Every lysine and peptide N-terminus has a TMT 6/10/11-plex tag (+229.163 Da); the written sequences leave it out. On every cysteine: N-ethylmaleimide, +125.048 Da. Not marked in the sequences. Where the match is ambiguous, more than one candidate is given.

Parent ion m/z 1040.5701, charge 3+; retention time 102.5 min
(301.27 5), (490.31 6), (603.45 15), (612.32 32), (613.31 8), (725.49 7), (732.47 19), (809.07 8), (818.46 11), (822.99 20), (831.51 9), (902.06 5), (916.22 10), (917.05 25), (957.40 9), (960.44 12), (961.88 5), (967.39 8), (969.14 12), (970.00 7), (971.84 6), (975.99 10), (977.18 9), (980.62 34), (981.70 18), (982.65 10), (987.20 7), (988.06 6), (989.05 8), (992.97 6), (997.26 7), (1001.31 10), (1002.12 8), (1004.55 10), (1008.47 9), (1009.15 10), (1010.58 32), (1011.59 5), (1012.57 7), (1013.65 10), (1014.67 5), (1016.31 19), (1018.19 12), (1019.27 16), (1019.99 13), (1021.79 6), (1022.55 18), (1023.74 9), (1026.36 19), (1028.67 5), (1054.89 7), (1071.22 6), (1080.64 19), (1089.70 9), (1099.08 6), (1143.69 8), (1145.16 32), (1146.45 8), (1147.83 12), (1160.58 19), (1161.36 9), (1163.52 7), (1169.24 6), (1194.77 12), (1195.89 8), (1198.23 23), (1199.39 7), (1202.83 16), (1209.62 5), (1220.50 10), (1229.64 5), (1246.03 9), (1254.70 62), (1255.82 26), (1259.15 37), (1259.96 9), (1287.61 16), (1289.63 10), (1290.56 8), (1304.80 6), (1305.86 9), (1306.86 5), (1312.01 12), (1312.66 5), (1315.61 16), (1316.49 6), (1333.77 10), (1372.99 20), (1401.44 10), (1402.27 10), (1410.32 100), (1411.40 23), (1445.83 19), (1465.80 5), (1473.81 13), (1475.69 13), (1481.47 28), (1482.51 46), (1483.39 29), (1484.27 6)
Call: APVDITGQFEKWEAEEVELNK
Estimated probability: 99%
Calculated monoisotopic mass: 3118.6795 Da
Error: +2.9 ppm
Intensity explained: 47%
Protein match: Cysteine--tRNA ligase, cytoplasmic (Cars1, Q9ER72)
Neutral mass: 3118.688 Da
Ion assignments: 301.27 = b_1, 490.31 = y_2, 603.45 = y_3, 612.32 = b_4, 613.31 = b_4 M+1, 725.49 = b_5, 732.47 = y_4, 822.99 = b_11++, 831.51 = y_5, 916.22 = b_12++, 917.05 = y_11++, 960.44 = y_6, 980.62 = b_13++, 1016.31 = b_14++, 1080.64 = b_15++, 1089.70 = y_7, 1145.16 = b_16++, 1147.83 = y_15++, 1160.58 = y_8, 1194.77 = b_17++, 1198.23 = y_16++, 1254.70 = y_17++, 1259.15 = b_18++, 1287.61 = b_10, 1289.63 = y_9, 1290.56 = y_9 M+1, 1312.01 = y_18++, 1315.61 = b_19++, 1372.99 = b_20++, 1410.32 = y_20++, 1475.69 = y_10

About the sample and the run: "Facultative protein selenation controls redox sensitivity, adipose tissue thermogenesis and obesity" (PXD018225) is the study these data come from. Origin (species): Mus musculus. The peptides come from proteins digested with trypsin. Fragmentation was carried out by CID, with LTQ Orbitrap Velos as the instrument. Fragment tolerance: 0.5 m/z.